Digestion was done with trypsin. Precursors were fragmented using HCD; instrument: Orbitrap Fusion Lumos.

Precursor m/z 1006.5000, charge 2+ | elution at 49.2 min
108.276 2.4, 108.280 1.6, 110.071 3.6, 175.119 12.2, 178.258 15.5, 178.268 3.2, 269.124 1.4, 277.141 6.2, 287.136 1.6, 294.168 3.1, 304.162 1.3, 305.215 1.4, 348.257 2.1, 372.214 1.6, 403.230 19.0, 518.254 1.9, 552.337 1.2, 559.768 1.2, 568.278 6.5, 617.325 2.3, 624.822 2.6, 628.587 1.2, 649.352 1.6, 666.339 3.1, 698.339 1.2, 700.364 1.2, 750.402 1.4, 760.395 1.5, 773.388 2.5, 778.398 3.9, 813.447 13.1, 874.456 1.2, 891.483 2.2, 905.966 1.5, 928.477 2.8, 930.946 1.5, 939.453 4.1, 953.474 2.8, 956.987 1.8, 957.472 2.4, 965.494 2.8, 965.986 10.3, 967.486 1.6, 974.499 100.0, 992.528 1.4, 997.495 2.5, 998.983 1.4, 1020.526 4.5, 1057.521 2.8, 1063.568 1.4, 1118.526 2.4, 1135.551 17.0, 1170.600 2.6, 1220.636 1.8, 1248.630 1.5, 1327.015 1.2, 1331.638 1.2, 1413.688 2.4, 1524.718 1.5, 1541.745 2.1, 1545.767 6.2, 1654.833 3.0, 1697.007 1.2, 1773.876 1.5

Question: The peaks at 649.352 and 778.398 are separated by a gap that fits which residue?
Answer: Delta = 129.046; match: glutamate (E) (residue mass 129.043).

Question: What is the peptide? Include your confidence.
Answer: HRLQNEIEDLM[+15.9949]VDVER
P(correct): 99%
Other candidates: nothing close

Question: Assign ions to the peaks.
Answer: 110.071 = imm. H, 175.119 = y1, 277.141 = b2-NH3, 287.136 = y2-NH3, 294.168 = b2, 304.162 = y2, 403.230 = y3, 518.254 = y4, 559.768 = b9-NH3++, 568.278 = b9++, 617.325 = y5, 624.822 = b10++, 649.352 = b5, 698.339 = b11++, 700.364 = y6-CH4SO, 750.402 = a6, 778.398 = b6, 813.447 = y7-CH4SO, 874.456 = b7-NH3, 891.483 = b7, 928.477 = y8-CH4SO, 974.499 = parent-CH4SO++, 992.528 = a8, 997.495 = parent-H2O++, 1020.526 = b8, 1057.521 = y9-CH4SO, 1118.526 = b9-NH3, 1135.551 = b9, 1170.600 = y10-CH4SO, 1220.636 = a10, 1248.630 = b10, 1413.688 = y12-CH4SO, 1541.745 = y13-CH4SO, 1545.767 = b13-CH4SO, 1654.833 = y14-CH4SO, 1773.876 = b15-CH4SO

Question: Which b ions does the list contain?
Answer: b2, b5, b6, b7, b8, b9, b10 and b11.

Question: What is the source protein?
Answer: Myosin-6 (Myh6, Q02566), residues 1421 to 1436 (shared; other genes: 1).